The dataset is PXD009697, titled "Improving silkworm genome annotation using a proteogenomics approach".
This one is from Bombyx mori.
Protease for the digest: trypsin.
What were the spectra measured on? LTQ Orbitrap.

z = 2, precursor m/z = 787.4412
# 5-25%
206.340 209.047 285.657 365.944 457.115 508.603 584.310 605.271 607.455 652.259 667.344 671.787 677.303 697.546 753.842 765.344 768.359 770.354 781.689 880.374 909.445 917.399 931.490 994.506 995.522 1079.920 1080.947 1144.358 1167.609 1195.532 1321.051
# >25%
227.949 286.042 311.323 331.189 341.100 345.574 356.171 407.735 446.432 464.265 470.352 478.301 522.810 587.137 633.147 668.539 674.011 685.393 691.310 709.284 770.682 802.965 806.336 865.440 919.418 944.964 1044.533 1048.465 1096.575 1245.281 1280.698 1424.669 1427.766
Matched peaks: 478.301: y4+, 522.810: y9++, 685.393: y12++ +PLD, 1096.575: b10+, 1167.609: b11+ +A, 584.310: b11++, 1280.698: b12+ +L, 1427.766: b13+ +F
Possible sequences:
1. GFPLDRPVVDALFK 0.70
2. none of these 0.30